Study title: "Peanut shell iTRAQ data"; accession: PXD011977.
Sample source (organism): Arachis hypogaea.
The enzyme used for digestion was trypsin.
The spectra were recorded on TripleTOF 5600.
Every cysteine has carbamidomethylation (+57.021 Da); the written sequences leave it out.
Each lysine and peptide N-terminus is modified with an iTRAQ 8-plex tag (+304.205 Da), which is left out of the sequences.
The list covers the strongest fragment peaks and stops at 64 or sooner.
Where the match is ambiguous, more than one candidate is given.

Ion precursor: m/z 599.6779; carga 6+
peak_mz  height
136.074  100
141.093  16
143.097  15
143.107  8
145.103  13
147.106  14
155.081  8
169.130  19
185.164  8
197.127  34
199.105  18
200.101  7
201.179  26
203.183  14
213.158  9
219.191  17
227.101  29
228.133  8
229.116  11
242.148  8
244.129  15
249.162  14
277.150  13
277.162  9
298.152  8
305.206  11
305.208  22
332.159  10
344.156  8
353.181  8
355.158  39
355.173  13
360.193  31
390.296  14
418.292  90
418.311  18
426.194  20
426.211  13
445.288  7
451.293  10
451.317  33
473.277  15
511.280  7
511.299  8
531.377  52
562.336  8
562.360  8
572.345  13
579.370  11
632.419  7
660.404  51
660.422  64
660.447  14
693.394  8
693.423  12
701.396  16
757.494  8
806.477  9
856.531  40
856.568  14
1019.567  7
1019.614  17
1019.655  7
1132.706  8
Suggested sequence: LLEPVYLVEIQAPEQALGGIYSVLNQK
Estimated probability: 0.90
Elemental formula: C152[13C]14H270N38[15N]2O47
Calculated monoisotopic mass: 3592.0377 Da
Precursor mass error: -3.9 ppm
Explained intensity: 50%
Backbone bonds with an ion: 9 of 26
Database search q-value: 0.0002
Neutral mass: 3592.024 Da
Annotated peaks: [(136.074, "imm. Y"), (228.133, "internal-LGG"), (242.148, "internal-ALG"), (355.158, "internal-PEQ"), (360.193, "internal-PVY"), (390.296, "a1"), (418.292, "b1"), (426.194, "internal-QAPE"), (451.317, "y1"), (473.277, "internal-PVYL"), (511.280, "y25^6"), (531.377, "b2"), (562.360, "y2-NH3"), (572.345, "internal-PVYLV"), (579.370, "y2"), (632.419, "a3"), (660.422, "b3"), (693.423, "y3"), (856.531, "b5"), (1019.614, "b6"), (1132.706, "b7")]